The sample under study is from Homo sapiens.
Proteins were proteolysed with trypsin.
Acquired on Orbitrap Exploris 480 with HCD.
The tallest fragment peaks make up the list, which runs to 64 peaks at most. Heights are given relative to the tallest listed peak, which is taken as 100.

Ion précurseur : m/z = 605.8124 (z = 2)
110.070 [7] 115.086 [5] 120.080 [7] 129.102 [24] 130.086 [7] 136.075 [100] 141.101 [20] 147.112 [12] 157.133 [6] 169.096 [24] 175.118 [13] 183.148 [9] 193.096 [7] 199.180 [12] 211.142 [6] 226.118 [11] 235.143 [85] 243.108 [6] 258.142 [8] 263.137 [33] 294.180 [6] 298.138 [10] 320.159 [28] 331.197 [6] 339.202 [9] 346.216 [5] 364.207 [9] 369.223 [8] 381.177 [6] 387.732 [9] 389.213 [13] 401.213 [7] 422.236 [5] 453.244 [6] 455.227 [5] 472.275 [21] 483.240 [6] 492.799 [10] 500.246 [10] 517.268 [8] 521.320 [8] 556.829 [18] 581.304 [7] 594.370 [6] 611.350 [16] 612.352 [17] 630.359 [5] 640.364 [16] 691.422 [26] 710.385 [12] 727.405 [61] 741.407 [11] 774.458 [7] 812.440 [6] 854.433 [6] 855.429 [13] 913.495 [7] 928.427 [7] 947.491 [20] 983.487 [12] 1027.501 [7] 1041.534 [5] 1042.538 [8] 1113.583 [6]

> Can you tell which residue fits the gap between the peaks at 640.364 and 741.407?
The two peaks differ by 101.043; this matches threonine (T), residue mass 101.048.

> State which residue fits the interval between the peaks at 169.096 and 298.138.
The difference is 129.042, which corresponds to glutamate (E), residue mass 129.043.

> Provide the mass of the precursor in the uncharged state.
It comes to 1209.610 Da, via (m/z − 1.00728) × 2.

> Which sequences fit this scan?
PAETATPAPVEK
Chance of being right: 0.90

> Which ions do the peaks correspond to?
129.102 y1-18 | 130.086 y1-17 | 141.101 a2 | 147.112 y1 | 169.096 b2 | 258.142 y2-18 | 298.138 b3 | 381.177 b4-18 | 472.275 y4 | 640.364 y6 | 741.407 y7 | 812.440 y8 | 913.495 y9 | 1042.538 y10 | 1113.583 y11

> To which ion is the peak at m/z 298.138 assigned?
m/z 298.138 is b3: the first 3 residues (PAE), charge 1+.

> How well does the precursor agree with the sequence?
Error in ppm: -11.4 (calculated m/z 605.8193).